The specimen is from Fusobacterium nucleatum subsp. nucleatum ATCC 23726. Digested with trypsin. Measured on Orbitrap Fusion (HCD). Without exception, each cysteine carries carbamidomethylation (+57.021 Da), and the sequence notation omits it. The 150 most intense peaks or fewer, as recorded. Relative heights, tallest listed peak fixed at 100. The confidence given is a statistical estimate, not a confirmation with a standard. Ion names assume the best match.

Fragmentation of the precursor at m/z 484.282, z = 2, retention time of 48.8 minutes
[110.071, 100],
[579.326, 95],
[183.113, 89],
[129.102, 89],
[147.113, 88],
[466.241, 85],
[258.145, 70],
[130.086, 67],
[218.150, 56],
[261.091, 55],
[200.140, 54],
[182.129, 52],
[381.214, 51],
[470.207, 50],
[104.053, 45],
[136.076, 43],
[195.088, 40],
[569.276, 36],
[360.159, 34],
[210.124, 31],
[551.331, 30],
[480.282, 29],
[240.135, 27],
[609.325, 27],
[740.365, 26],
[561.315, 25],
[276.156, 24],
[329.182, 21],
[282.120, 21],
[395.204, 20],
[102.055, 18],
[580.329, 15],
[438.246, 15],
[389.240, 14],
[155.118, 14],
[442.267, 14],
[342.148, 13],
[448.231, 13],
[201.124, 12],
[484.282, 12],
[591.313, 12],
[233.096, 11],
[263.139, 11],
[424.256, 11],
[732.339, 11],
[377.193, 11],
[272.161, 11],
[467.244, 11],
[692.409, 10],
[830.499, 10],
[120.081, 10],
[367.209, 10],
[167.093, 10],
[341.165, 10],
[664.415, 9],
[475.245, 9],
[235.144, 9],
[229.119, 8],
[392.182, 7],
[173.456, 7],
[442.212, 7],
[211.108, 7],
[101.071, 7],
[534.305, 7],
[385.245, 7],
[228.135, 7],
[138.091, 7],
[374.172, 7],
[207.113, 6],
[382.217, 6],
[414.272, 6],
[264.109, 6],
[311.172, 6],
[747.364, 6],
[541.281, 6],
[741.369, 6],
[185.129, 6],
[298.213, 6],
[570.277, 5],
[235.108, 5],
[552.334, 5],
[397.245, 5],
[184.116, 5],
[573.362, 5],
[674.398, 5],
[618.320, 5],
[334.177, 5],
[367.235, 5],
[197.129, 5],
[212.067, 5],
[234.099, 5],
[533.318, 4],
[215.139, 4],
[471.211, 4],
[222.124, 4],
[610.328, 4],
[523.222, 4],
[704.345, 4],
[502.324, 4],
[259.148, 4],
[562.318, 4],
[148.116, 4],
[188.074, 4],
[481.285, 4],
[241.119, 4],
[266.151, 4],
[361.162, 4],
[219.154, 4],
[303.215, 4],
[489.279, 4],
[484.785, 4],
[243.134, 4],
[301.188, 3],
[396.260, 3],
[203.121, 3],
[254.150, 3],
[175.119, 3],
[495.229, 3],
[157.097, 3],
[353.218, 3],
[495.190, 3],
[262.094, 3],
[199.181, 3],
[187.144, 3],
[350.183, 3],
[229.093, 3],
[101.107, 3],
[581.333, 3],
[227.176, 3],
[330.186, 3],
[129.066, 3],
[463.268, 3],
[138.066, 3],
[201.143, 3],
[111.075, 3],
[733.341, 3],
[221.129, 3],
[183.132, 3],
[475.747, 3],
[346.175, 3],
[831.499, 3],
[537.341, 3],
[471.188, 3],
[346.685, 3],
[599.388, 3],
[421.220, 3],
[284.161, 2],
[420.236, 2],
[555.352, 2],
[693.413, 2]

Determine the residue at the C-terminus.
K, lysine.

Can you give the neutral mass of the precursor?
Subtract 1.00728 from the m/z and multiply the result by 2: 966.549 Da.

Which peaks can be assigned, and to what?
y1 (147.113); y2 (276.156); y3 (389.240); y4 (502.324); y5 (573.362); y8 (830.499); b2 (195.088); b3 (282.120); b4 (395.204); b5 (466.241); b6 (579.326); b7 (692.409); y1-H2O (129.102); y1-NH3 (130.086); y2-H2O (258.145); y5-H2O (555.352); b3-H2O (264.109); b4-H2O (377.193); b5-H2O (448.231); b6-H2O (561.315); b7-H2O (674.398); a2 (167.093); a4 (367.209); a5 (438.246); a6 (551.331); a7 (664.415); p 2+ (484.282); internal SIA-H2O (254.150); internal SIA (272.161); internal IAL (298.213); internal GSIA (329.182); internal SIAL (385.245); imm. K (101.107); imm. E (102.055); imm. H (110.071); imm. H iso1 (111.075); y1 iso1 (148.116); y2-H2O iso1 (259.148); internal GSIA iso1 (330.186); b5 iso1 (467.244); p 2+ iso1 (484.785); a6 iso1 (552.334); b6-H2O iso1 (562.318); b6 iso1 (580.329); b6 iso2 (581.333); b7 iso1 (693.413); y8 iso1 (831.499)

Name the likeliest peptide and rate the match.
1. HGSIALIEK - 0.99
Further peaks fit a co-eluting peptide: QVMEVYAK (2+, m/z 484.25): y2 (218.150); b2 (228.135); y3 (381.214); y4 (480.282); y5 (609.325); y6 (740.365)